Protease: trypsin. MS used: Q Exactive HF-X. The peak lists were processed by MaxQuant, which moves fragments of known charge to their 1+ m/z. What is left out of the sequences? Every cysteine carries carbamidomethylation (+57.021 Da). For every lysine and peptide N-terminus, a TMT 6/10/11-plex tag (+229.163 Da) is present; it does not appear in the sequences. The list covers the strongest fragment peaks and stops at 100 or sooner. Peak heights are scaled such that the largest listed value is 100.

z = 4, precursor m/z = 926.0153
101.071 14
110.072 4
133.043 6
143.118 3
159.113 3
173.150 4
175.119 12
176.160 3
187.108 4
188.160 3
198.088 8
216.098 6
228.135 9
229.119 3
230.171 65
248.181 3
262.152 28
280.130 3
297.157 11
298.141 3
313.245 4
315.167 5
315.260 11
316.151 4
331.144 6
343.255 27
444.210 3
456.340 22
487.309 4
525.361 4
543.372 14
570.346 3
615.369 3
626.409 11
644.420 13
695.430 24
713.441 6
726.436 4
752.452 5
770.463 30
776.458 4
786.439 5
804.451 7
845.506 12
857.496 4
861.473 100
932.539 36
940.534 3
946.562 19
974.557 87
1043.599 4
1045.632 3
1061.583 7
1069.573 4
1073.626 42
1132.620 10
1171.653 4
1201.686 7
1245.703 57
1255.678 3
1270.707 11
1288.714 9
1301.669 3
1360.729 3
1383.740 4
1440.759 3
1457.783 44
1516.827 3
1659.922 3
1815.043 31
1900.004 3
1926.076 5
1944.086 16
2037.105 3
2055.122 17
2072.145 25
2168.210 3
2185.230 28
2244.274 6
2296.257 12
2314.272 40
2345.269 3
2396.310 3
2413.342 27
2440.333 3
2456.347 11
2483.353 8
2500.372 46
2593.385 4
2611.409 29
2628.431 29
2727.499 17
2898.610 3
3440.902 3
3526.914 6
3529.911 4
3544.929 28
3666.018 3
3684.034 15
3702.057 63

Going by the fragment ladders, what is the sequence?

The precursor is at m/z 926.0153, its charge is 4+, and its neutral mass is 3700.032 Da.

Reading the y ions from the C-terminus, with water plus a proton (19.018) as the start:
y1 175.119: +156.101 = R
y2 262.152: +87.033 = S
y ion 845.506: +583.354 = a gap, left open
y ion 932.539: +87.033 = S
y ion 1061.583: +129.044 = E
y ion 1132.620: +71.037 = A
y ion 1245.703: +113.083 = L/I
y ion 1360.729: +115.026 = D
y ion 1457.783: +97.054 = P
y ion 1815.043: +357.260 = K(+229.16)
y ion 1944.086: +129.043 = E
y ion 2072.145: +128.059 = Q
y ion 2185.230: +113.085 = L/I
y ion 2314.272: +129.042 = E
y ion 2413.342: +99.070 = V
y ion 2500.372: +87.030 = S
y ion 2628.431: +128.059 = Q
y ion 2727.499: +99.068 = V
Beyond the last y ion, up to the whole peptide (MH+): 973.54 = a gap, left open

b-ion ladder, read starting at the N-terminus, from a single proton (1.007):
b1 343.255: +342.248 = L/I with the terminal +229.16
b2 456.340: +113.085 = L/I
b3 543.372: +87.032 = S
b4 644.420: +101.048 = T
b5 804.451: +160.031 = C(+57.02)
b6 861.473: +57.022 = G
b7 974.557: +113.084 = L/I
b8 1073.626: +99.069 = V
b9 1201.686: +128.060 = Q
b10 1288.714: +87.028 = S
b12 1516.827: +228.113 = possibly D + L/I, or E + V, or M + P (order not shown)
b ion 2244.274: +727.447 = a gap, left open
b ion 2456.347: +212.073 = possibly D + P (order not shown)
b ion 3526.914: +1070.567 = a gap, left open
What is left from the last b ion to MH+ less water: 156.11 = R

That gives LLSTCGLVQSVELQEKPDLAES[583.354]SR; these steps do not settle the rest. Read L as L or I.

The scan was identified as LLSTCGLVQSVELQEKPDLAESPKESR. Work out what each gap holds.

The gap of 583.354 is PK(+229.16)E, calculated 583.353.
Peptide mass: 3700.033 Da (calculated).

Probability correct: 0.99
Peak annotations: y1 (175.119), y2 (262.152), y5 (845.506), y6 (932.539), y7 (1061.583), y8 (1132.620), y9 (1245.703), y10 (1360.729), y11 (1457.783), y12 (1815.043), y13 (1944.086), y14 (2072.145), y15 (2185.230), y16 (2314.272), y17 (2413.342), y18 (2500.372), y19 (2628.431), y20 (2727.499), b1 (343.255), b2 (456.340), b3 (543.372), b4 (644.420), b5 (804.451), b6 (861.473), b7 (974.557), b8 (1073.626), b9 (1201.686), b10 (1288.714), b12 (1516.827), b16 (2244.274), b18 (2456.347), b26 (3526.914), y11-NH3 (1440.759), y13-H2O (1926.076), y14-NH3 (2055.122), y15-NH3 (2168.210), y16-H2O (2296.257), y17-NH3 (2396.310), y18-NH3 (2483.353), y19-NH3 (2611.409), b3-H2O (525.361), b4-H2O (626.409), b5-H2O (786.439), b10-H2O (1270.707), a1 (315.260), a5 (776.458), a7 (946.562), a8 (1045.632), int(SV-CO) (159.113), int(SV) (187.108), int(QS-H2O) (198.088), int(QS) (216.098), int(VQ) (228.135), int(VE) (229.119), int(VQS-H2O) (297.157), int(SVE-H2O) (298.141), int(VQS) (315.167), int(SVE) (316.151), int(CGL) (331.144), int(QSVE) (444.210), int(EK) (487.309), int(KPD) (570.346), int(QEK) (615.369), imm Q (101.071), imm C(cam) (133.043), intact tag (230.171)